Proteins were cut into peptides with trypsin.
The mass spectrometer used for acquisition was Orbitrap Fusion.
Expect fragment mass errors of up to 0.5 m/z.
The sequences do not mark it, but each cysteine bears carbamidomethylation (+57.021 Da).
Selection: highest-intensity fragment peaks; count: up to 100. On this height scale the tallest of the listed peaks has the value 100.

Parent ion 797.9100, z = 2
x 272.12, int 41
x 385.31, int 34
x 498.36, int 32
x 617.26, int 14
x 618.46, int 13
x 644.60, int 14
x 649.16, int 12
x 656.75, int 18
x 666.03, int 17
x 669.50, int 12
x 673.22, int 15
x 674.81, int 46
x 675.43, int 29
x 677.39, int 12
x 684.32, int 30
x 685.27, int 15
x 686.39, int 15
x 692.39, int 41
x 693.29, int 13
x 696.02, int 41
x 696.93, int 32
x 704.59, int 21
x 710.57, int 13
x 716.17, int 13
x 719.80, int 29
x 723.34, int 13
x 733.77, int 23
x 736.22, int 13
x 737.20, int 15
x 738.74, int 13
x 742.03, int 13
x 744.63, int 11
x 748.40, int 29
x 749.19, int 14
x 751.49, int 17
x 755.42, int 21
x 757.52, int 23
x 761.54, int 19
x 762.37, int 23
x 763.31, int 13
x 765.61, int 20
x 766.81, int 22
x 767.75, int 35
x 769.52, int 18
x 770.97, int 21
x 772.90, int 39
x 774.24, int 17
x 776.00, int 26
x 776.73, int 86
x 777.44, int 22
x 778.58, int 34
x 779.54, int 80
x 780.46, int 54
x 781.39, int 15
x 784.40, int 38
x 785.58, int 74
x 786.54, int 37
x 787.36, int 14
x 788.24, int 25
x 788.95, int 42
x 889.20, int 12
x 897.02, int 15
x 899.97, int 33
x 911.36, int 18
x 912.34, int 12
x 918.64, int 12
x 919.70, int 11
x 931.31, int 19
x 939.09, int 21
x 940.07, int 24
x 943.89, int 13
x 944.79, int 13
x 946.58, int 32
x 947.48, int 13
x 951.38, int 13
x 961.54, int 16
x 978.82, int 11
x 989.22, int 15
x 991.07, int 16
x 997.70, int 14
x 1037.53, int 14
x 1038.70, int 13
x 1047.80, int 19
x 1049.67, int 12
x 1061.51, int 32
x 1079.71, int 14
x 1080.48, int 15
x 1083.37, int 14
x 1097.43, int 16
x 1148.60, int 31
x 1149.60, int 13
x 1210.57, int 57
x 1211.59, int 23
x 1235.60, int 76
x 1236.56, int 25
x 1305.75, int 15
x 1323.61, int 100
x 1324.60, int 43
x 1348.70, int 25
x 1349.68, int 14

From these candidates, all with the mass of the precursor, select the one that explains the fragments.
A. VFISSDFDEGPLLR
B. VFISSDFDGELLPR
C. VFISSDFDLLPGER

Answer: B (VFISSDFDGELLPR). Tally of matched b and y ions: 13 for A, 17 for B and 11 for C.

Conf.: 99%
Labelled peaks: {"y2": 272.12, "y3": 385.31, "y4": 498.36, "y12(2+)": 674.81, "y6": 684.32, "y6 isotope": 685.27, "y13(2+)": 748.40, "precursor-H2O(2+)": 788.95, "b8": 911.36, "b8 isotope": 912.34, "y8": 946.58, "y8 isotope": 947.48, "y9": 1061.51, "b10": 1097.43, "y10": 1148.60, "y10 isotope": 1149.60, "b11": 1210.57, "b11 isotope": 1211.59, "y11": 1235.60, "y11 isotope": 1236.56, "b12": 1323.61, "b12 isotope": 1324.60, "y12": 1348.70, "y12 isotope": 1349.68}